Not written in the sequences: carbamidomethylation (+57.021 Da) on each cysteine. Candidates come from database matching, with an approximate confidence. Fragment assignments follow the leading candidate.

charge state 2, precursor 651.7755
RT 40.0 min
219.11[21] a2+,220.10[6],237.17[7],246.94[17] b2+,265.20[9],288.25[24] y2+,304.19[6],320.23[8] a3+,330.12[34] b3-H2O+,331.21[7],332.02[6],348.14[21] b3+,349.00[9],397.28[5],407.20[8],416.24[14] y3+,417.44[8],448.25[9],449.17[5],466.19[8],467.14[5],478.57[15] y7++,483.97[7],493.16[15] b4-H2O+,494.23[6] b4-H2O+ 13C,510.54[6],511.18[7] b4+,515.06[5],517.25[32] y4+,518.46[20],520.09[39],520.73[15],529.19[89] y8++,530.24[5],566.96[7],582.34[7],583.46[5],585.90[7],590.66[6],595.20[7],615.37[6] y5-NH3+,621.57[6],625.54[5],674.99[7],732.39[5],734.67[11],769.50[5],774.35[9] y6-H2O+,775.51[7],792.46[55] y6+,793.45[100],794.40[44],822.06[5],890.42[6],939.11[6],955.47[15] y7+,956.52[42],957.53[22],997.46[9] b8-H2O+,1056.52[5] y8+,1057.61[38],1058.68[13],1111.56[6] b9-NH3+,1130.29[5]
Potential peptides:
- DMTYCDTQLR, probability 99%
Modifications: only the fixed ones | Theoretical neutral mass: 1301.5380 Da | Backbone bonds with an ion: 6 of 9 | Residues the ladder does not order: D1-M2, C5-D6, L9-R10

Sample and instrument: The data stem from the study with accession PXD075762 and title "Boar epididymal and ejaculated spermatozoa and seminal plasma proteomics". organism=Sus scrofa domesticus. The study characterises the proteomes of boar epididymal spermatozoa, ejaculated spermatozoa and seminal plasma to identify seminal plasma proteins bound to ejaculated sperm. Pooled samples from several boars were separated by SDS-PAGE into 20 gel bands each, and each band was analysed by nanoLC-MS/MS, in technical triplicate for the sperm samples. Experimental condition: strain: Pietrain; material: epididymal spermatozoa; health: mature fertile; fraction: gel band 16; extract: SDS extraction, SDS-PAGE in-gel tryptic digest. The proteins had been digested by trypsin. Precursors were fragmented using CID; instrument: LTQ Orbitrap Velos. MS2 resolution: low (0.5 m/z tolerance).